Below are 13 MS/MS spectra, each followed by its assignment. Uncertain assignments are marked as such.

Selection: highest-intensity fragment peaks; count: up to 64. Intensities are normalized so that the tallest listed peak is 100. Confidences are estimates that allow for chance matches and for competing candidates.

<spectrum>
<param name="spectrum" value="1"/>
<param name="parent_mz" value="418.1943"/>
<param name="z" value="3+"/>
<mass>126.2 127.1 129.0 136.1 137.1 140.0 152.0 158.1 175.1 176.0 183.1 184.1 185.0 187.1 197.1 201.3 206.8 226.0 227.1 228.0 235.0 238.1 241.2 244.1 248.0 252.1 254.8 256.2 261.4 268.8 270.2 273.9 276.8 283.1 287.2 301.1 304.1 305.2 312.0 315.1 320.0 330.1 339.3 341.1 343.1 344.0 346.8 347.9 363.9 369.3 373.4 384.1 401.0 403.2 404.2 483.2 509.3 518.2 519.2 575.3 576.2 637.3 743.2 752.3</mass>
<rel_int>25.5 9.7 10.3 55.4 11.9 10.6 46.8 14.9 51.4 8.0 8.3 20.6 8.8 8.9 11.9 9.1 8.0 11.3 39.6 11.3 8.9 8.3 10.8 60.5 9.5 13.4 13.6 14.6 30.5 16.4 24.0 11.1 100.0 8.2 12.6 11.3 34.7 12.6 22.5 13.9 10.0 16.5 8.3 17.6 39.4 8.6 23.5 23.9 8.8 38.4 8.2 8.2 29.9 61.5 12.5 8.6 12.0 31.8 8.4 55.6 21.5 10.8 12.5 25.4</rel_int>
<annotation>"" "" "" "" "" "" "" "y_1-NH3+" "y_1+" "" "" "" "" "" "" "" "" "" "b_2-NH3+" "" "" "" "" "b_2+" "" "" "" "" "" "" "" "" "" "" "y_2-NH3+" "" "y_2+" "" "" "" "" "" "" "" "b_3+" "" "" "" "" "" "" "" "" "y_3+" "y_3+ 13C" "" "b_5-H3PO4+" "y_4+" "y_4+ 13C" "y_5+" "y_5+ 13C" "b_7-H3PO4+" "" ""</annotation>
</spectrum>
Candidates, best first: {"SRVPS(ph)AGDVER": "confident, 98%"}
Intensity explained: 35%

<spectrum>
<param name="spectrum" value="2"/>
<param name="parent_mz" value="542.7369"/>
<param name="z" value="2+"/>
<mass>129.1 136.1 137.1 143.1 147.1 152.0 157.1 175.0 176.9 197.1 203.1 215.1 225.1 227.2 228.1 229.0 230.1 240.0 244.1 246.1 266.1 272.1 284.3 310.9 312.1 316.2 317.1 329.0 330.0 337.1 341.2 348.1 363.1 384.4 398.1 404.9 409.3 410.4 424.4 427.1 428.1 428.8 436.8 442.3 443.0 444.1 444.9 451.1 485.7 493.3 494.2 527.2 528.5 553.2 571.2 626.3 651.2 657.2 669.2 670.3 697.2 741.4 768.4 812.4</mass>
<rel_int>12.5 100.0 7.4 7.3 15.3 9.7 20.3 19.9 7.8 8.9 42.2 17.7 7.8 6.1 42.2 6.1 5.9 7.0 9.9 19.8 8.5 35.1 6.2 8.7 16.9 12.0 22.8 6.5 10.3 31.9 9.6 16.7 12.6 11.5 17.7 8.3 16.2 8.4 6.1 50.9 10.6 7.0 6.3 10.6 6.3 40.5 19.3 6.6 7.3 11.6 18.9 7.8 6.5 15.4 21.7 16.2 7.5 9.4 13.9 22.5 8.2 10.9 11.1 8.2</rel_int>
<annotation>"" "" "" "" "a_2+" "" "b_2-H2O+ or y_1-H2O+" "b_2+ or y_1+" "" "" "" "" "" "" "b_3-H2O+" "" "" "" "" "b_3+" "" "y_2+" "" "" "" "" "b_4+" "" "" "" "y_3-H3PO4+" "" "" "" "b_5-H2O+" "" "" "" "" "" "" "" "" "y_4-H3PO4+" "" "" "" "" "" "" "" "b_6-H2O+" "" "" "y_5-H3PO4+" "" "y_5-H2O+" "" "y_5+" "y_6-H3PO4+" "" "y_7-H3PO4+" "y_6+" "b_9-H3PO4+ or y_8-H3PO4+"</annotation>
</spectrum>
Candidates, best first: {"SSAAVETS(ph)PR": "confident, 98%"}
Intensity explained: 32%

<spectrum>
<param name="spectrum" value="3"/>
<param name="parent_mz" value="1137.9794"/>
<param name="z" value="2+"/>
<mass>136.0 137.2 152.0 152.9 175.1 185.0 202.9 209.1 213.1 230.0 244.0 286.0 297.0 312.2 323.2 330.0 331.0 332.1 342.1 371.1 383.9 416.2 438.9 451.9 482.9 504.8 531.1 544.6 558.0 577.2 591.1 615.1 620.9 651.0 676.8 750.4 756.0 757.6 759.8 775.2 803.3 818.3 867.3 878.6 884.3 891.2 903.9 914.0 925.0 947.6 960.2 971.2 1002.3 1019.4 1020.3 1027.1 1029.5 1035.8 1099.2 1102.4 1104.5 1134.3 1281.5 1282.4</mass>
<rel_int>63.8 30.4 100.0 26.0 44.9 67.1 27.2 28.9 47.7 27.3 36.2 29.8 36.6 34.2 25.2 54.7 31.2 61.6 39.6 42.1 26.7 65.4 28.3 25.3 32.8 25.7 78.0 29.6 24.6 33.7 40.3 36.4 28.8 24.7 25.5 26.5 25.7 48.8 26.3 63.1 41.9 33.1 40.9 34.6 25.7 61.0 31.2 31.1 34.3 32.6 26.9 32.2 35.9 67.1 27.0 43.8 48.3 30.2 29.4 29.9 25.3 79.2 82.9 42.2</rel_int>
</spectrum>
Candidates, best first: unassigned

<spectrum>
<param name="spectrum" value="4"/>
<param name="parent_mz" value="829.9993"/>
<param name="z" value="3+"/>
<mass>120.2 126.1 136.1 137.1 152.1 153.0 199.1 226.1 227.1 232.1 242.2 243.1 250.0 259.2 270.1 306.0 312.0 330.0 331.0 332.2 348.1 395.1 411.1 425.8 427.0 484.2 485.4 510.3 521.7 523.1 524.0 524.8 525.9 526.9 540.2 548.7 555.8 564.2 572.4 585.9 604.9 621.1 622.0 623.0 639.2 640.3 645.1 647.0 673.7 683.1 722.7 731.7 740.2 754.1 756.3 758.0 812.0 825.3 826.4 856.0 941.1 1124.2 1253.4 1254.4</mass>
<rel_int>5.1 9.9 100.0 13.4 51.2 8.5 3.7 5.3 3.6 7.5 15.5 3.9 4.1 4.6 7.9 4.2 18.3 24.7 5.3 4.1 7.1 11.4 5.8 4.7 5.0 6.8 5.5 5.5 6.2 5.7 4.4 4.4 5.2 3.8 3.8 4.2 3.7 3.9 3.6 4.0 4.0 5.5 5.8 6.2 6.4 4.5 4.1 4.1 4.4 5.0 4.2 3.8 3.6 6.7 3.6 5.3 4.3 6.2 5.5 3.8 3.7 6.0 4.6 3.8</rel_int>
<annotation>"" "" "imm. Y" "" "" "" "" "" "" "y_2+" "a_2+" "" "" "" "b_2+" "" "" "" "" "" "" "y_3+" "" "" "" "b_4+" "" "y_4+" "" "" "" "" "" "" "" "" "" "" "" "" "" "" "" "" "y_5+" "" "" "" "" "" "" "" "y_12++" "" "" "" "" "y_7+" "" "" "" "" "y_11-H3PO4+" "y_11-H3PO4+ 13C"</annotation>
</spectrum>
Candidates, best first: {"(ac)-KVVDYSQFQES(ph)DDADEDYGR": "tentative, 55%", "(ac)-KVVDYS(ph)QFQESDDADEDYGR": "doubtful, 20%", "K(ac)VVDYSQFQES(ph)DDADEDYGR": "doubtful, 15%", "(ac)-KVVDY(ph)SQFQESDDADEDYGR": "doubtful, 5%"}
The site of the modification is ambiguous.

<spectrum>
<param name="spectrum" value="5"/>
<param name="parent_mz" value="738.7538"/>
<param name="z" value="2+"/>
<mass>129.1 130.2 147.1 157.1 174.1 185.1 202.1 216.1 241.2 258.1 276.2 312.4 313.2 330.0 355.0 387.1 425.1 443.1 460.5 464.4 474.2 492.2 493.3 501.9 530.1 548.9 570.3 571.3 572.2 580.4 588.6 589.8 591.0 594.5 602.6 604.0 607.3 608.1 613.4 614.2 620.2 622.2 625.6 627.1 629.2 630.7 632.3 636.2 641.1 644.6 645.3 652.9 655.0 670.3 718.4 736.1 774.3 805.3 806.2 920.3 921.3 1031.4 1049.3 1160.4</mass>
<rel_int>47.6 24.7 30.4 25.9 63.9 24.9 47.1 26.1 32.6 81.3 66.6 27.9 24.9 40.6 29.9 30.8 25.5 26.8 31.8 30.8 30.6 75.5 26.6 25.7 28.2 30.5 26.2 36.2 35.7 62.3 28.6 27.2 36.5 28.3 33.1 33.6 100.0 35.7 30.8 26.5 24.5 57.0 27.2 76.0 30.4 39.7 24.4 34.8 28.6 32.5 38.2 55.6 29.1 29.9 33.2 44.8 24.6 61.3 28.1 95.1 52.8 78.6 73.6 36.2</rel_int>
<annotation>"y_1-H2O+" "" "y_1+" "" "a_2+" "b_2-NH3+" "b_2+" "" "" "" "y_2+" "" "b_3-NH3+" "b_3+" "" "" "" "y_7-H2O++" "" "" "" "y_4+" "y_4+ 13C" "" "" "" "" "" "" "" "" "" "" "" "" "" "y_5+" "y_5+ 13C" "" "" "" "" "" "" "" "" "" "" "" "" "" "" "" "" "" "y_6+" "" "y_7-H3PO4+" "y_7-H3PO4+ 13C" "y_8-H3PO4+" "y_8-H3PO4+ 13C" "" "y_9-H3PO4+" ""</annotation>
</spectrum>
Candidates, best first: {"NSQEDS(ph)EDSEEK": "leaning, 75%", "NSQEDSEDS(ph)EEK": "doubtful, 25%"}
The site of the modification is ambiguous.

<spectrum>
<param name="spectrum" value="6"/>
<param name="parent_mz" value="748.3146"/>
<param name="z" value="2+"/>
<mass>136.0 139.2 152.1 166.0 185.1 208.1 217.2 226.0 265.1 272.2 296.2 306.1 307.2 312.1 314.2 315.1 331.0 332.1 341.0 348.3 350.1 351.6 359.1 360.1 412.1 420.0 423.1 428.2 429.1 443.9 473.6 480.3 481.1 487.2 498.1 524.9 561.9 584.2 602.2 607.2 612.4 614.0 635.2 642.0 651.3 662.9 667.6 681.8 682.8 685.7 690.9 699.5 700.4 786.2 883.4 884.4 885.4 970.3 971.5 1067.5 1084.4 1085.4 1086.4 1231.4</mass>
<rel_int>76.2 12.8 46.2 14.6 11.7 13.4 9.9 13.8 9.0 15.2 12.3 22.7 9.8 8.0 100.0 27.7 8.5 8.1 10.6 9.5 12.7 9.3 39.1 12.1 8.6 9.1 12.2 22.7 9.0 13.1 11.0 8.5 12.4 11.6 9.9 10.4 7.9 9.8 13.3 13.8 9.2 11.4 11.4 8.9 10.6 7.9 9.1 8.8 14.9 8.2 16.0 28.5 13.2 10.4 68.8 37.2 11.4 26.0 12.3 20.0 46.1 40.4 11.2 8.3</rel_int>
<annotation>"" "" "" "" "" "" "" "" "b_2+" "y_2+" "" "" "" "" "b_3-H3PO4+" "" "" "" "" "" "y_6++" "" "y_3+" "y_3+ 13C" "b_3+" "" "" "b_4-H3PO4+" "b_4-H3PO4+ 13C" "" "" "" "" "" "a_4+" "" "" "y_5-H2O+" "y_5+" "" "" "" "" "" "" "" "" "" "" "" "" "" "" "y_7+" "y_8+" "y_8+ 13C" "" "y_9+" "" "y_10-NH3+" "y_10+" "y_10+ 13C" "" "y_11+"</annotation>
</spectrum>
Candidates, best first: {"S(ph)PFNSPSPQDSPR": "confident, 98%"}
Intensity explained: 45%

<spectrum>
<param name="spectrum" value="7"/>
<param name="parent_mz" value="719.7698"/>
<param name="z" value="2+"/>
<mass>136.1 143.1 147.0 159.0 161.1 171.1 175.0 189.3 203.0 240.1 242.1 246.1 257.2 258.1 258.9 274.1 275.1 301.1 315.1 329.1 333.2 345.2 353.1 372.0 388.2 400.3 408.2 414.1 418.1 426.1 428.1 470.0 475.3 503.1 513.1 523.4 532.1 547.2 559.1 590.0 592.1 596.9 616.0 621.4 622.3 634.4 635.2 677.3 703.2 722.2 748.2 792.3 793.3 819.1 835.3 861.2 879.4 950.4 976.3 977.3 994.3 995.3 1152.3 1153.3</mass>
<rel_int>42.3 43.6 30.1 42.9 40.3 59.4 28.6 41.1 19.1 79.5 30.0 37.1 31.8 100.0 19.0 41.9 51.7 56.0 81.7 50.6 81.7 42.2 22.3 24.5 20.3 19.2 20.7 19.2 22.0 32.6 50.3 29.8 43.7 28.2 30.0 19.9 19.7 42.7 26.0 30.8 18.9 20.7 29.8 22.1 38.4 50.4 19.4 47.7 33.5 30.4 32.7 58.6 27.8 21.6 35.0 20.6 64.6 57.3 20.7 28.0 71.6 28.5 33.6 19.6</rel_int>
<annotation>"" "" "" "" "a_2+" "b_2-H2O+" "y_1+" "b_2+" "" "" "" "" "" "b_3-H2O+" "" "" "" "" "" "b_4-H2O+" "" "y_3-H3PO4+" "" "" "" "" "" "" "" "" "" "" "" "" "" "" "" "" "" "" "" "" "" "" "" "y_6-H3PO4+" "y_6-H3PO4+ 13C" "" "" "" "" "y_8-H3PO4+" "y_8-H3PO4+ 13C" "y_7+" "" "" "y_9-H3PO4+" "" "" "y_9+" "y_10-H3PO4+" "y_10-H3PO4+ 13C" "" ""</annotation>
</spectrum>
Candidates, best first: {"STSADSASSSDTS(ph)R": "leaning, 80%", "STSADSASSSDT(ph)SR": "doubtful, 15%"}
The site of the modification is ambiguous.

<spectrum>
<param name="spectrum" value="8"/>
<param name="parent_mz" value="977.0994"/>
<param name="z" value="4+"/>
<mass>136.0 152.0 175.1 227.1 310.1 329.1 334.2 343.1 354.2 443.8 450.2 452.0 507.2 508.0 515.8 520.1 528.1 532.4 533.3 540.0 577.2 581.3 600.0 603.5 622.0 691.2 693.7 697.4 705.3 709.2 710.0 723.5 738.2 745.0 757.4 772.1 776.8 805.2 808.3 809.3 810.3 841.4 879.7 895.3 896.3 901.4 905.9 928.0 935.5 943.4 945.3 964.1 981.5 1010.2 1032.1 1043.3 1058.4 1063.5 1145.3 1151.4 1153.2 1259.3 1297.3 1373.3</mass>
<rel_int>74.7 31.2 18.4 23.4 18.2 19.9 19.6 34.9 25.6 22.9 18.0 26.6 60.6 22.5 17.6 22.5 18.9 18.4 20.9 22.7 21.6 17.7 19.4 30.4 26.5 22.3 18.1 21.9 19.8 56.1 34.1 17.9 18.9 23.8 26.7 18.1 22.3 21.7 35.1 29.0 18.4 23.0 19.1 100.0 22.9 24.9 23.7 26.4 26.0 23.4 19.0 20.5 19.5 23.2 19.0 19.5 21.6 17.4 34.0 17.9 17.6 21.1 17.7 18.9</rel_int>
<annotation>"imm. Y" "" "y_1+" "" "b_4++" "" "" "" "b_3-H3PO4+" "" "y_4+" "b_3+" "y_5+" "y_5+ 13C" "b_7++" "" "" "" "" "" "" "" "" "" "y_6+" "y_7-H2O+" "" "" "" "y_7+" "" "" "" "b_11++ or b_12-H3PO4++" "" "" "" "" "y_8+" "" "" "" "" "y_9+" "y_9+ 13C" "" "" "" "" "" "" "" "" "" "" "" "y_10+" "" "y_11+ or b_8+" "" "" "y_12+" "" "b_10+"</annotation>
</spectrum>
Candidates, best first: {"KRS(ph)S(ph)S(ph)EDDDLDVES(ph)DFDDASINSYSVSDGSTSR": "doubtful, 30%", "KRS(ph)S(ph)S(ph)EDDDLDVESDFDDAS(ph)INSYSVSDGSTSR": "doubtful, 25%", "KRS(ph)S(ph)SEDDDLDVES(ph)DFDDAS(ph)INSYSVSDGSTSR": "doubtful, 10%", "KRS(ph)SS(ph)EDDDLDVES(ph)DFDDAS(ph)INSYSVSDGSTSR": "doubtful, 10%", "anything else": "doubtful, 25%"}
The site of the modification is ambiguous.

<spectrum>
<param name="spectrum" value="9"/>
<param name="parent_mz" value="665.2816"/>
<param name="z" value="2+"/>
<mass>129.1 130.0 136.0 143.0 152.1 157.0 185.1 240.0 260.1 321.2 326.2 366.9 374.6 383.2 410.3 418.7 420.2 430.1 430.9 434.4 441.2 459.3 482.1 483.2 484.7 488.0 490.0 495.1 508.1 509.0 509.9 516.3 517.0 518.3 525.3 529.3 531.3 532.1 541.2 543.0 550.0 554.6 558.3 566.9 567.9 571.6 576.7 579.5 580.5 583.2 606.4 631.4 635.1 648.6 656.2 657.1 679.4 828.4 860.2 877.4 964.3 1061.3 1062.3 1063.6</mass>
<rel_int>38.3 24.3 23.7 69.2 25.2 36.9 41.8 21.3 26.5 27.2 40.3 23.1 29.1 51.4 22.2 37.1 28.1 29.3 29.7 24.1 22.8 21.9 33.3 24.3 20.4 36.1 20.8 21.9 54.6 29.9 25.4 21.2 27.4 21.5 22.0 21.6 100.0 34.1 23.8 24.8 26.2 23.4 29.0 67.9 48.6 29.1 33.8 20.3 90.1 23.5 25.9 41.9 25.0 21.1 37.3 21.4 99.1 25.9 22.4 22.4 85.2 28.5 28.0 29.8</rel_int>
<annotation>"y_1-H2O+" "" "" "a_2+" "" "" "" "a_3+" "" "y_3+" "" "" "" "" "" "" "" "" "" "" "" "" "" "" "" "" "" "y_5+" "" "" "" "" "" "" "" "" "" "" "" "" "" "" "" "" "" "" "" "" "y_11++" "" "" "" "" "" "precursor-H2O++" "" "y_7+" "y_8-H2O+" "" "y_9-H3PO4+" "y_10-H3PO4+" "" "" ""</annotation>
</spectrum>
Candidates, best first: {"AVPSES(ph)PSSSSSK": "fairly confident, 85%", "anything else": "doubtful, 15%"}
Intensity explained: 25%

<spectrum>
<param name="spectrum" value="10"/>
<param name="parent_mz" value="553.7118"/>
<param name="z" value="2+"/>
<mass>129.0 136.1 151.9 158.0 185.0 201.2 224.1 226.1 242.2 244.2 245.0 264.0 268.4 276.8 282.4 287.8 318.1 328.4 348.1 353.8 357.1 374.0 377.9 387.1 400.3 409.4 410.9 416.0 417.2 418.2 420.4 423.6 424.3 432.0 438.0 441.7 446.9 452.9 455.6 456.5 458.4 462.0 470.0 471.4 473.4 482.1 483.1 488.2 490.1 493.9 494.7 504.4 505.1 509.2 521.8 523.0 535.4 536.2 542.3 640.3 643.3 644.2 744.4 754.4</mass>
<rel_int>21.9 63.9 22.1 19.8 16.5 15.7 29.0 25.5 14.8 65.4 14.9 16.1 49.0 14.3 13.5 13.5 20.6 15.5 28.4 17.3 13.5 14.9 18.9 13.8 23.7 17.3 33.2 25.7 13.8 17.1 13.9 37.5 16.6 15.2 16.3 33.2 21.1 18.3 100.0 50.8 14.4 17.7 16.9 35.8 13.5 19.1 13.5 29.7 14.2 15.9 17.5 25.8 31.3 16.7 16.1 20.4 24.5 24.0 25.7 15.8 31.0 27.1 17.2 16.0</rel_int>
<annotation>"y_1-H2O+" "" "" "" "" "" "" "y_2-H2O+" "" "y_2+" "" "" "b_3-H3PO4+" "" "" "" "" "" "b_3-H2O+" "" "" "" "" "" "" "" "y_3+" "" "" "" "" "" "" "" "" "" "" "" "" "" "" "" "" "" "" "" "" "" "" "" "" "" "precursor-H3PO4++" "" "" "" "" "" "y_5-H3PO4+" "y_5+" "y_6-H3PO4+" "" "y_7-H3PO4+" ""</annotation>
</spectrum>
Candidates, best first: {"S(ph)PTTTQS(ph)PK": "fairly confident, 95%"}
Intensity explained: 23%

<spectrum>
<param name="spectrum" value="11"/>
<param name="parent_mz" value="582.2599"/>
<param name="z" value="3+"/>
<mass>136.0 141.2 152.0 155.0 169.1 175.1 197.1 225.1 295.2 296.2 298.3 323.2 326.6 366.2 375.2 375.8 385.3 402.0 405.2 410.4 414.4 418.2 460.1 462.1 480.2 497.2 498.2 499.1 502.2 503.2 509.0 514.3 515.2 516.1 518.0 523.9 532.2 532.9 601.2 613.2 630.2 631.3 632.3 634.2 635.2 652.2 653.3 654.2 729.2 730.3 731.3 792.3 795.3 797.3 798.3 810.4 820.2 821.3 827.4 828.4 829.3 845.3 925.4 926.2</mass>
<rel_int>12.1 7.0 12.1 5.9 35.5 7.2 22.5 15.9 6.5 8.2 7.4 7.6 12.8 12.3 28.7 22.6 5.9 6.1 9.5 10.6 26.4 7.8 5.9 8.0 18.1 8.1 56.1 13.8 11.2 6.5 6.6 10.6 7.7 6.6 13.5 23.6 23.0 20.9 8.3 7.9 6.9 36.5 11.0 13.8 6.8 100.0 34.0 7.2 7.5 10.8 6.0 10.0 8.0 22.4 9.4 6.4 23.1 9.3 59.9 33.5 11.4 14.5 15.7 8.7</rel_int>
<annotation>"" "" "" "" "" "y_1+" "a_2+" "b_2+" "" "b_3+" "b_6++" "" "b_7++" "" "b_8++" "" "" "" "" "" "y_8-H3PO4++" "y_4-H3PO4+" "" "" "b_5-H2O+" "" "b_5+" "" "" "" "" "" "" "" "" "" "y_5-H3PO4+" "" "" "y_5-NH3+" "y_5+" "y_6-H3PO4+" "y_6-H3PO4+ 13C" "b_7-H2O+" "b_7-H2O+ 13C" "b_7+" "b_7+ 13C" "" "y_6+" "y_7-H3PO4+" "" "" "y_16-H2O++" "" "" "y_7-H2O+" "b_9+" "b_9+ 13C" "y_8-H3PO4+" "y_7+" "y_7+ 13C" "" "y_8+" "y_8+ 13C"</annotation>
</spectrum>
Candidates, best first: {"HSASDPGPAPVVNSSS(ph)R": "tentative, 40%", "HSASDPGPAPVVNS(ph)SSR": "doubtful, 30%", "HSASDPGPAPVVNSS(ph)SR": "doubtful, 25%"}
The site of the modification is ambiguous.

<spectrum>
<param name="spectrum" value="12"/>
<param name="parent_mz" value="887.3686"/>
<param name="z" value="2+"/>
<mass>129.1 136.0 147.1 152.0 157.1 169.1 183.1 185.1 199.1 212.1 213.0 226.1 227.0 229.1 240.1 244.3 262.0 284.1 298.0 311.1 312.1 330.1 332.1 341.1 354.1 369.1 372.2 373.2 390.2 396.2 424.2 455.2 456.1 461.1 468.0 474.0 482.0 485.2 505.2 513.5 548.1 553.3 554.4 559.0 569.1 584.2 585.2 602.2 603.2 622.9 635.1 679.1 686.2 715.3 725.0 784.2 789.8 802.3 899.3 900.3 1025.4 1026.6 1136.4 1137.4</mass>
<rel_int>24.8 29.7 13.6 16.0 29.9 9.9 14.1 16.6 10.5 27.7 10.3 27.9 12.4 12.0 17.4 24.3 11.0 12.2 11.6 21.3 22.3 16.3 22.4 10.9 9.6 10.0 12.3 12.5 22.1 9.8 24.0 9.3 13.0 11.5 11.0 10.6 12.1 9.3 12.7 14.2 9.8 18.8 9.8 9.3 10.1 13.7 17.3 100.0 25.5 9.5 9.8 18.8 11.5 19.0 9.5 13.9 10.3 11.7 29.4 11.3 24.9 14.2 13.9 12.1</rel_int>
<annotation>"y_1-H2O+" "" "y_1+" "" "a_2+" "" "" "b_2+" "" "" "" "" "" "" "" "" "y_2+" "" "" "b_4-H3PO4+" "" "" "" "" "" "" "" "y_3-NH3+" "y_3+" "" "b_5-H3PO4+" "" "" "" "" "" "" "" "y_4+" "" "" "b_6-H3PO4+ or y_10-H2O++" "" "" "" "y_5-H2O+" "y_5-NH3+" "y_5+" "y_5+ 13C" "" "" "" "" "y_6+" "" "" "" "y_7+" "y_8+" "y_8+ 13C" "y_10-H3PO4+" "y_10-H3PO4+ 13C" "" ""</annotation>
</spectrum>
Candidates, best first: {"ALGS(ph)LEGS(ph)PSLPDQDK": "confident, 99%"}
Intensity explained: 45%

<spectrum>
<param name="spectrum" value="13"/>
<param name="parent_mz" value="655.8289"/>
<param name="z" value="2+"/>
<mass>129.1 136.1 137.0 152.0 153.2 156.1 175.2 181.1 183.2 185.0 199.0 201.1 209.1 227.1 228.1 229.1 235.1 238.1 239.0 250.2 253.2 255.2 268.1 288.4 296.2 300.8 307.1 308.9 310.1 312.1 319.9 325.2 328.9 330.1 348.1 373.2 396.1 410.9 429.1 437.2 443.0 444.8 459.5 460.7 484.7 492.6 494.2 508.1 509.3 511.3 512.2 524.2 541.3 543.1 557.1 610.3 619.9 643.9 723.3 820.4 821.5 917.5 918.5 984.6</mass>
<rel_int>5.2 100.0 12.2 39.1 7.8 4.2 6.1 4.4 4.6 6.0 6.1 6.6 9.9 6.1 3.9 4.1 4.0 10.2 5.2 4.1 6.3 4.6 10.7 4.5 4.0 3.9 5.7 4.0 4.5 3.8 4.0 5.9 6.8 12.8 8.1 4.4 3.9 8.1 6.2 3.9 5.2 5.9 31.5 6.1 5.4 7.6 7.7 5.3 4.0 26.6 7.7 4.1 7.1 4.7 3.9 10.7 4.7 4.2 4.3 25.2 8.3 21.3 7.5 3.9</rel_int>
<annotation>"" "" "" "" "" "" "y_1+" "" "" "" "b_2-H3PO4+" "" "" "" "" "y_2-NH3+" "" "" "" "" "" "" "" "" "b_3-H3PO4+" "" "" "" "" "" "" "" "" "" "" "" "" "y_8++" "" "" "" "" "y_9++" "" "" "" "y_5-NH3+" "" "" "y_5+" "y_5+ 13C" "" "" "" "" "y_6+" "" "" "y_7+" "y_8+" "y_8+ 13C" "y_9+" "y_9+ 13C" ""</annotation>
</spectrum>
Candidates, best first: {"DT(ph)PPPLVPPAAR": "confident, 99%"}
Intensity explained: 30%

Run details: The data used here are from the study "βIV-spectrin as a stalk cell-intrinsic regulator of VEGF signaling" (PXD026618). Taxon: Mus musculus. Note that the instrument was Orbitrap Fusion Lumos. Low-resolution MS/MS; allow 0.5 m/z on fragment masses.